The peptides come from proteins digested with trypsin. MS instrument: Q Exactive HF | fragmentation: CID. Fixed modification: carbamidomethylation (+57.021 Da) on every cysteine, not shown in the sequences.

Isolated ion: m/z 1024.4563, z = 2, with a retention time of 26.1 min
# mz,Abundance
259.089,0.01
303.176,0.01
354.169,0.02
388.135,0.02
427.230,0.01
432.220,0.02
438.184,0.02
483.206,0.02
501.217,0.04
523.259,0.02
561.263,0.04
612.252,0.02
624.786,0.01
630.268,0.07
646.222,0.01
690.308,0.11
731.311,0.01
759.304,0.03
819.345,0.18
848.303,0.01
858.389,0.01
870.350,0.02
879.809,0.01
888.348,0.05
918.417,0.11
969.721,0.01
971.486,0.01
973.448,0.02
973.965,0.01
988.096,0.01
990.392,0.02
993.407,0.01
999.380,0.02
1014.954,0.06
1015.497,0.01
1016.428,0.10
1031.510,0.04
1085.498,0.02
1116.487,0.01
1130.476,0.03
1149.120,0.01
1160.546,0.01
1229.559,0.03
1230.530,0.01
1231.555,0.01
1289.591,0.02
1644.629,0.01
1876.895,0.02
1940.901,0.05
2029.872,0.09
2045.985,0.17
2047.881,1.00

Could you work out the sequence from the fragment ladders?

With m/z 1024.4563 and charge 2+, the precursor has a neutral mass of 2046.898 Da.

y series (read from the C-terminus; start 19.018, water plus a proton):
y2 303.176: +284.158 = a gap consistent with Q + R
y3 432.220: +129.044 = E
y4 561.263: +129.043 = E
y5 690.308: +129.045 = E
y6 819.345: +129.037 = E
y7 918.417: +99.072 = V
y8 1031.510: +113.093 = L/I
y9 1160.546: +129.036 = E
y10 1289.591: +129.045 = E
Whole peptide (MH+) minus the last y ion: 758.31 = a gap that this step does not resolve

Beginning at a proton (1.007), read the b ions from the N-terminus:
b2 259.089: +258.082 = maybe E + E
b4 501.217: +242.128 = a gap consistent with E + L/I, or K + N
b5 630.268: +129.051 = E
b6 759.304: +129.036 = E
b7 888.348: +129.044 = E
b9 1130.476: +242.128 = a gap consistent with E + L/I, or K + N
b10 1229.559: +99.083 = V

Reading, N- to C-terminus: (258.082 Da)(242.128 Da)EEEELVEEEE(284.158 Da) (unresolved stretches are given as masses). L = Leu or Ile.

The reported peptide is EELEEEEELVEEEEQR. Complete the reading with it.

EE weighs 258.085, for the gap of 258.082.
LE weighs 242.127, for the gap of 242.128.
QR weighs 284.160, for the gap of 284.158.
Its calculated mass is 2046.875 Da, and the precursor gives 2046.898.

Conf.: firm
Fragment assignments: 259.089: b2, 303.176: y2, 354.169: b3-H2O, 388.135: internal-EEE, 432.220: y3, 483.206: b4-H2O, 501.217: b4, 561.263: y4, 612.252: b5-H2O, 630.268: b5, 690.308: y5, 731.311: a6, 759.304: b6, 819.345: y6, 870.350: b7-H2O, 888.348: b7, 918.417: y7, 999.380: b8-H2O, 1031.510: y8, 1130.476: b9, 1160.546: y9, 1229.559: b10, 1289.591: y10, 2047.881: prec